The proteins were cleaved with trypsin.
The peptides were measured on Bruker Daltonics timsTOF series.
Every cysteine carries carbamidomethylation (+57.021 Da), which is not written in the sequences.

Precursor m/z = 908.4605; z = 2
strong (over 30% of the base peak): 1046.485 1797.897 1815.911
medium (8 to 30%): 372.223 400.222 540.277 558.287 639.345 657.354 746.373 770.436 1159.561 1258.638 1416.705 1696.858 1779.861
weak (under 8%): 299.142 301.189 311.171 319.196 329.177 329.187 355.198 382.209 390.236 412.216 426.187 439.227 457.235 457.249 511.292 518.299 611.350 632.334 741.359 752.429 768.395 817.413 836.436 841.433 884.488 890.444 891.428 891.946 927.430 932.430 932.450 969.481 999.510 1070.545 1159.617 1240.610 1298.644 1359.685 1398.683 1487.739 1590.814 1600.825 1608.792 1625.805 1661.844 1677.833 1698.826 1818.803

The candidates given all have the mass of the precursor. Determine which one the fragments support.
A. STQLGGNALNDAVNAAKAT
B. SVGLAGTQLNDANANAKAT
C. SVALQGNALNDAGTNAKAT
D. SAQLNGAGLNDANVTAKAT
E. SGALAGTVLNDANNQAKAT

Answer: E
Totals of matched b and y ions: 4 for A, 4 for B, 4 for C, 7 for D and 27 for E.

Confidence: 0.99
Assigned peaks: 319.196 = y_3 +KAT, 390.236 = y_4 +A, 518.299 = y_5 +Q, 632.334 = y_6 +N, 746.373 = y_7 +N, 817.413 = y_8 +A, 932.450 = y_9 +D, 1046.485 = y_10 +N, 1159.561 = y_11 +L, 1258.638 = y_12 +V, 1359.685 = y_13 +T, 1416.705 = y_14 +G, 1487.739 = y_15 +A, 1600.825 = y_16 +L, 836.436 = y_17(2+) +A, 329.177 = b_4, 400.222 = b_5 +A, 457.235 = b_6 +G, 558.287 = b_7 +T, 657.354 = b_8 +V, 770.436 = b_9 +L, 884.488 = b_10 +N, 999.510 = b_11 +D, 1070.545 = b_12 +A, 1298.644 = b_14 +NN, 1625.805 = b_17 +QAK, 1696.858 = b_18 +A, 301.189 = y_3-18, 372.223 = y_4-18, 1240.610 = y_12-18, 1398.683 = y_14-18, 311.171 = b_4-18, 382.209 = b_5-18, 439.227 = b_6-18, 540.277 = b_7-18, 639.345 = b_8-18, 752.429 = b_9-18, 1608.792 = b_17-17, 1815.911 = precursor